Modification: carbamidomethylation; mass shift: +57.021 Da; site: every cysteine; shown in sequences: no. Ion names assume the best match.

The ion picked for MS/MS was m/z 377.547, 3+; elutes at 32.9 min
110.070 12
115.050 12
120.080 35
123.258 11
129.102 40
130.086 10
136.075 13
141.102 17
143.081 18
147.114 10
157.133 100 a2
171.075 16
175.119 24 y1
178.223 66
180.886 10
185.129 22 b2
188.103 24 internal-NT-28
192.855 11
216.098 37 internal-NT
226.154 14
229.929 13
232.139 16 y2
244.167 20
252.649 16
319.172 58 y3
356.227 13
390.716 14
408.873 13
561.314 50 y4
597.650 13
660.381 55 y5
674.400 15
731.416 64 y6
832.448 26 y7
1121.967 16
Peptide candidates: {"AINTAVK[GG]SGR": "near certain, 99%"}
Calculated monoisotopic mass: 1129.6204 Da | Bond coverage: 8 of 9 | Protein's organism: Homo sapiens | Residues whose order the peaks leave open: A1-I2

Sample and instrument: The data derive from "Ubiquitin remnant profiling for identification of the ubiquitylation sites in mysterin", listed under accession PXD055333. The sample was sourced from Homo sapiens. Sample details: strain: HEK293T; material: cells; genotype: mysterin RING finger mutant (H4014N) overexpression; extract: K-ε-GG ubiquitin remnant peptide enrichment. Proteins were subjected to digestion with trypsin. Peptides were fragmented with HCD and the spectra were recorded on Orbitrap Fusion Lumos.